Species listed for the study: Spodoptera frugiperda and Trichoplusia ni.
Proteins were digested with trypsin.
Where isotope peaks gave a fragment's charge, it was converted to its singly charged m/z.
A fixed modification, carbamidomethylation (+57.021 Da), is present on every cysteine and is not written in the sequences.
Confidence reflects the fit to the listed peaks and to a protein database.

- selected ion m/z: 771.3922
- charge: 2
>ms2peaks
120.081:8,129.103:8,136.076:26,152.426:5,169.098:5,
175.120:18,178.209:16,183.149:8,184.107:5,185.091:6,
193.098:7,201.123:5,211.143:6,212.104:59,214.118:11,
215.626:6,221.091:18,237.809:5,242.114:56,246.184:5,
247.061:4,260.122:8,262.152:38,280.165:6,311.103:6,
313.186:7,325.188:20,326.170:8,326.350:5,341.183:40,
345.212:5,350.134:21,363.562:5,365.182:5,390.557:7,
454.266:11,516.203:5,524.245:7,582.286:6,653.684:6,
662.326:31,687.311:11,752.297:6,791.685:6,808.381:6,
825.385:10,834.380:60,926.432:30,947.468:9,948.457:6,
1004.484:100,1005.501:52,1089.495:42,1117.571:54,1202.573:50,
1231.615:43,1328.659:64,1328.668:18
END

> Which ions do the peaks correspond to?
immonium F (120.081), immonium Y (136.076), y1 (175.120), b2 (214.118), y2 (262.152), internal-PNI (325.188), internal-FDS (350.134), y4 (524.245), y5 (687.311), y6 (834.380), y7 (947.468), y8 (1004.484), y9 (1117.571), y10 (1231.615), y11 (1328.668)

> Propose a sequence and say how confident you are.
VNPNIGLFYFDSR [firm]

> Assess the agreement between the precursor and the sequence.
We calculate m/z 771.3910, so the error is +1.6 ppm.

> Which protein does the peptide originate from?
U5 small nuclear ribonucleoprotein 200 kDa helicase (LOC118278145, A0A9R0E0K4, Spodoptera frugiperda), residues 663 to 675; number of other genes with the same peptide: 2.